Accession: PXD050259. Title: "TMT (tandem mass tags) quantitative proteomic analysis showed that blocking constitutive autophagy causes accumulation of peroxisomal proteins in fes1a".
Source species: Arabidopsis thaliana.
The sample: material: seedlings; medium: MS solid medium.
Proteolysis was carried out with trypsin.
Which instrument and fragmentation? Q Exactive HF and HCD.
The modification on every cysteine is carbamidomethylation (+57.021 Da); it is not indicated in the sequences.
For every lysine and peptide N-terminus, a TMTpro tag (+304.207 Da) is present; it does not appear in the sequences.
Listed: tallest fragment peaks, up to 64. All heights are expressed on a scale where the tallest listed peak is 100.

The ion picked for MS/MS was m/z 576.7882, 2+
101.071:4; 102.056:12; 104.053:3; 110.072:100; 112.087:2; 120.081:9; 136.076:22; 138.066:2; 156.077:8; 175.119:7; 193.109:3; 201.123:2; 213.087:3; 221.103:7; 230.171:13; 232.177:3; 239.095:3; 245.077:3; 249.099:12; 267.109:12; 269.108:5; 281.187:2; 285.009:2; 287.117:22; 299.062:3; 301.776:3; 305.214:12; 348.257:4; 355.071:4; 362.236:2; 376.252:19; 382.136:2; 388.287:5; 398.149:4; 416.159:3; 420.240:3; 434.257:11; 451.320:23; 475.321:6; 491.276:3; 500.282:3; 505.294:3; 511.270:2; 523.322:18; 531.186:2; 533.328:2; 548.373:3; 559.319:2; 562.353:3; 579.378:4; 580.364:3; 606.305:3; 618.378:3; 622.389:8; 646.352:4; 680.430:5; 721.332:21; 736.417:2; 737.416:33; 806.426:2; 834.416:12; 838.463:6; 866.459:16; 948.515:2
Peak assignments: [(287.117, "y2"), (416.159, "y3"), (531.186, "y4"), (376.252, "b1"), (523.322, "b2"), (622.389, "b3"), (737.416, "b4"), (866.459, "b5"), (269.108, "y2-H2O"), (398.149, "y3-H2O"), (348.257, "a1"), (838.463, "a5"), (245.077, "internal-DE"), (249.099, "internal-EH-H2O"), (267.109, "internal-EH"), (382.136, "internal-DEH"), (102.056, "Imm-E"), (104.053, "Imm-M"), (110.072, "Imm-H"), (120.081, "Imm-F"), (305.214, "whole tag")]
Top candidate: AFVDEHM [probable]
Modifications: only the fixed ones | Share of listed intensity explained: 57% | Backbone bonds with an ion: 5 of 6 | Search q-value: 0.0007 | Measured neutral mass: 1151.562 Da | Stretches of unproven order: H6-M7